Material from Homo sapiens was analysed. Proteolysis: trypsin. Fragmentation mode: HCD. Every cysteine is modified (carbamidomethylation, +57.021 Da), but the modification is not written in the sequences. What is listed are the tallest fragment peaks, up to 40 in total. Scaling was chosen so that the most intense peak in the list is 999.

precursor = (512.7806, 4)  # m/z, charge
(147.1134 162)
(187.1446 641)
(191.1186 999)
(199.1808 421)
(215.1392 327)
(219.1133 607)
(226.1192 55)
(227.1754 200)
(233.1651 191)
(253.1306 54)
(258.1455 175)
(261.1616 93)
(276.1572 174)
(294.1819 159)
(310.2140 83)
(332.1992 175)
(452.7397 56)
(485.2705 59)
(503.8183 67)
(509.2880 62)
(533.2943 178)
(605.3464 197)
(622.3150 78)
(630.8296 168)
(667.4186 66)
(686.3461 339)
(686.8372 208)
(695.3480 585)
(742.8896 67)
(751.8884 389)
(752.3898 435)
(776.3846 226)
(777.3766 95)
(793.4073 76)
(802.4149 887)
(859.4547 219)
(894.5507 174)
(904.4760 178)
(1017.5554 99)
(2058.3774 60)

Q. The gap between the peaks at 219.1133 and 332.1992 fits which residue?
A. The match is leucine or isoleucine (L/I): gap 113.0859, residue mass 113.0841.

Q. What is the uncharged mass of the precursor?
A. 2047.093 Da, i.e. (m/z − 1.00728) × 4.

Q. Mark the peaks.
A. 191.1186 a2; 802.4149 y13^2; 187.1446 int(LT-CO); 219.1133 b2; 695.3480 y11^2; 752.3898 y12^2+i; 199.1808 int(LL-CO); 751.8884 y12^2; 686.3461 y11-H2O^2; 215.1392 int(LT); 776.3846 y6; 686.8372 y11-NH3^2; 227.1754 int(LL); 233.1651 int(FL-CO); 904.4760 y7; 533.2943 y4; 258.1455 y2-H2O; 332.1992 b3; 276.1572 y2; 630.8296 y10^2; 147.1134 y1; 1017.5554 y8; 261.1616 int(FL); 622.3150 y10-NH3^2; 793.4073 y13-H2O^2; 742.8896 y12-H2O^2; 509.2880 y8^2; 485.2705 int(NELK); 452.7397 y7^2

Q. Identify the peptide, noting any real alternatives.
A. AFLLTIENELKNEKEEK
Certainty: confident, 99%

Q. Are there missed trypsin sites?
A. 2, C-terminal to K11 and K14.